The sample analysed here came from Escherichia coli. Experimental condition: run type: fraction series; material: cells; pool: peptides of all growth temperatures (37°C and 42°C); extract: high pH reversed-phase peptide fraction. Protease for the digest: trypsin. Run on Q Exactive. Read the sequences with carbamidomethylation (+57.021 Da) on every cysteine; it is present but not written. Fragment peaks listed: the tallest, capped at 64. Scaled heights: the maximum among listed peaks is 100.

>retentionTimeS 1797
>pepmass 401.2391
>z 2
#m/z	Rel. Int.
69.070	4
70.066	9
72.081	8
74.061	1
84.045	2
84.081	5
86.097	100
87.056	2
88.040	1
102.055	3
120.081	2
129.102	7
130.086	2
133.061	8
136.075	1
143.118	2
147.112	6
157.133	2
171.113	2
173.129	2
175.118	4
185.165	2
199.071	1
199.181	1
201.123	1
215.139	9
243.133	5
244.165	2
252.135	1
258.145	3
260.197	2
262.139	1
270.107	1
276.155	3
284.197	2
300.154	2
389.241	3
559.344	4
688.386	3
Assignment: IEGILEK
P(correct): 0.99
Runners-up: none close
Monoisotopic mass: 800.4644 Da
Bonds covered: 6 of 6
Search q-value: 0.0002
Order taken from the database: none
Peak annotations:
Imm-L/I 86.097
a_2 215.139
y_1-H2O 129.102
y_1 147.112
b_2 243.133
Imm-K-NH3 84.081
y_5 559.344
y_2 276.155
y_6 688.386
y_3 389.241
y_2-H2O 258.145
Imm-E 102.055
y_1-NH3 130.086
b_3 300.154
GI internal 171.113
GI-CO internal 143.118
Imm-E-H2O 84.045
GIL internal 284.197